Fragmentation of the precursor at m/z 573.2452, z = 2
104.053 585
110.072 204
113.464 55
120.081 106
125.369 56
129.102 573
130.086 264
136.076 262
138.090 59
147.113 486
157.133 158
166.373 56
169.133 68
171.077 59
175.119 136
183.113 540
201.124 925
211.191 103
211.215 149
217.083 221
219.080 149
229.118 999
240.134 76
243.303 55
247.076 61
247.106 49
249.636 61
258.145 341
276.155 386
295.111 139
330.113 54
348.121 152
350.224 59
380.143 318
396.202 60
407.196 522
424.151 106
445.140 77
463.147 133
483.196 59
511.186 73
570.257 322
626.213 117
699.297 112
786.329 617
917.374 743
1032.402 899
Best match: IDMSEYMEK
Estimated confidence: 0.60
Next best: LDMSEYMEK (0.40)
Peaks accounted for (best match):
104.053 585 immonium M
110.072 204 unknown
113.464 55 unknown
120.081 106 unknown
125.369 56 unknown
129.102 573 y1-H2O+
130.086 264 y1-NH3+
136.076 262 immonium Y
138.090 59 unknown
147.113 486 y1+
157.133 158 unknown
166.373 56 unknown
169.133 68 unknown
171.077 59 unknown
175.119 136 unknown
183.113 540 unknown
201.124 925 a2+
211.191 103 unknown
211.215 149 unknown
217.083 221 int(SE)
219.080 149 int(MS)
229.118 999 b2+
240.134 76 unknown
243.303 55 unknown
247.076 61 int(DM)
247.106 49 unknown
249.636 61 unknown
258.145 341 y2-H2O+
276.155 386 y2+
295.111 139 int(YM)
330.113 54 int(MSE-H2O)
348.121 152 int(MSE)
350.224 59 unknown
380.143 318 int(SEY)
396.202 60 unknown
407.196 522 y3+
424.151 106 int(EYM)
445.140 77 unknown
463.147 133 int(DMSE)
483.196 59 unknown
511.186 73 int(MSEY)
570.257 322 y4+
626.213 117 unknown
699.297 112 y5+
786.329 617 y6+
917.374 743 y7+
1032.402 899 y8+

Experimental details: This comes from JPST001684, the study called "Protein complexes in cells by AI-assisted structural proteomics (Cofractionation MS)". Biological source: Bacillus subtilis subsp. subtilis str. 168. The protease used was trypsin. Recorded on Q Exactive.